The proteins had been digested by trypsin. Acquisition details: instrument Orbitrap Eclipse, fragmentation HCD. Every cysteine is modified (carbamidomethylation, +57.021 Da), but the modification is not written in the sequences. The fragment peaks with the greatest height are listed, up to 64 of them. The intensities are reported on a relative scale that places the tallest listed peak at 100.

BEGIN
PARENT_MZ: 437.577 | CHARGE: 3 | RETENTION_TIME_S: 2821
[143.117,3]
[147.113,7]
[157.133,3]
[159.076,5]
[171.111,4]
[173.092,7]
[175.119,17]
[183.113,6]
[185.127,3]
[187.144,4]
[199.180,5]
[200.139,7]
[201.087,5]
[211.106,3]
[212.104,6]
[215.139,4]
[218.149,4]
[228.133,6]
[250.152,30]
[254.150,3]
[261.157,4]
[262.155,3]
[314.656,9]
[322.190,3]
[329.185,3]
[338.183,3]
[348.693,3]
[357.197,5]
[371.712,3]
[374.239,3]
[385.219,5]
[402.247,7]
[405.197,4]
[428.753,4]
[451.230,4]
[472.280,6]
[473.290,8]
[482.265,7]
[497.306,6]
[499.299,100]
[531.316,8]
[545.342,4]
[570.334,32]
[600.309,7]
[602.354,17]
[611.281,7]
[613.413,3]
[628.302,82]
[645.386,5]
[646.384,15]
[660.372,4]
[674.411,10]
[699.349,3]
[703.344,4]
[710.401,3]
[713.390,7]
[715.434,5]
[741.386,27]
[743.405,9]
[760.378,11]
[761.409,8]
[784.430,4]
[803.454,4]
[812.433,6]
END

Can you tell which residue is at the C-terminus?
Arginine, R.

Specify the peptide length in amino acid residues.
Length: 11 residues.

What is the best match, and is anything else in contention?
QRVDEIAPNIR [secure, 98%]

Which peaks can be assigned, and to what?
175.119 -> y1, 402.247 -> y3, 499.299 -> y4, 250.152 -> y4 2+, 570.334 -> y5, 628.302 -> b5, 314.656 -> b5 2+, 741.386 -> b6, 812.433 -> b7, 385.219 -> y3-NH3, 482.265 -> y4-NH3, 611.281 -> b5-NH3, 600.309 -> a5, 713.390 -> a6, 784.430 -> a7, 157.133 -> internal IA-CO, 185.127 -> internal IA, 200.139 -> internal NI-CO, 212.104 -> internal PN, 228.133 -> internal NI

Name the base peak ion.
The peak at m/z 499.299 is y4: the last 4 residues (PNIR), charge 1+.